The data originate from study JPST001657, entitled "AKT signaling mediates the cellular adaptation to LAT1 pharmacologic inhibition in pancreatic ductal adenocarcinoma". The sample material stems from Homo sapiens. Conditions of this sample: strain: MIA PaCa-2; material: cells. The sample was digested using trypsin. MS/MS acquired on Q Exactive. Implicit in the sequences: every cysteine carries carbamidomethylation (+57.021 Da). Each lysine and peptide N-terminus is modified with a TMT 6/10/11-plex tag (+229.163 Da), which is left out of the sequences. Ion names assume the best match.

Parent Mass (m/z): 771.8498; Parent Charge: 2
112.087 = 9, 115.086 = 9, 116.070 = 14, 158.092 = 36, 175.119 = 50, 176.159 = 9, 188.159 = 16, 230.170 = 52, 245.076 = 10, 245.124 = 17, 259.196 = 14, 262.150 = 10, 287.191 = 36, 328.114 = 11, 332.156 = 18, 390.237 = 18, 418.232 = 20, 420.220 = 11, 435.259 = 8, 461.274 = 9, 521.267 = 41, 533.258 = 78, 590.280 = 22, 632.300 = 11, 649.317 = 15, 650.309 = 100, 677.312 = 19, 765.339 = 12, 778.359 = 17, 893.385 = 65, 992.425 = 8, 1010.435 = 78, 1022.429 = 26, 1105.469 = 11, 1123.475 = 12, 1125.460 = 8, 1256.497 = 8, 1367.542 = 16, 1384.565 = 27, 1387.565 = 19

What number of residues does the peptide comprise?
13 amino acid residues.

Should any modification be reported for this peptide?
Yes, this peptide carries deamidation on N7.

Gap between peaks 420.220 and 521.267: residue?
Gap of 101.047 observed, consistent with residue mass 101.048 for threonine (T).

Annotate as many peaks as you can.
y(1) +R = 175.12 | y(2) +S = 262.15 | y(4) +AS = 420.22 | y(5) +T = 521.27 | y(6) +E = 650.31 | y(7) +N[Deamidated] = 765.34 | y(10) +GST = 1010.44 | y(11) +D = 1125.46 | y(12) +M = 1256.50 | b(1) +G = 287.19 | b(2) +M = 418.23 | b(3) +D = 533.26 | b(4) +G = 590.28 | b(5) +S = 677.31 | b(6) +T = 778.36 | b(7) +N[Deamidated] = 893.39 | b(8) +E = 1022.43 | b(9) +T = 1123.48 | y(1)-NH3 = 158.09 | y(2)-NH3 = 245.12 | y(3)-NH3 = 332.16 | y(6)-H2O = 632.30 | y(10)-H2O = 992.43 | b(9)-H2O = 1105.47 | a(1) = 259.20 | a(2) = 390.24 | a(5) = 649.32 | int. N[Deamidated]E = 245.08 | immonium R-NH3 = 112.09 | whole tag = 230.17

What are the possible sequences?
{"GMDGSTN[Deamidated]ETASSR": "99%"}

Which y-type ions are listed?
y1, y2, y4, y5, y6, y7, y10, y11 and y12.

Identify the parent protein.
RRP15-like protein (RRP15, Q9Y3B9), residues 216 to 228.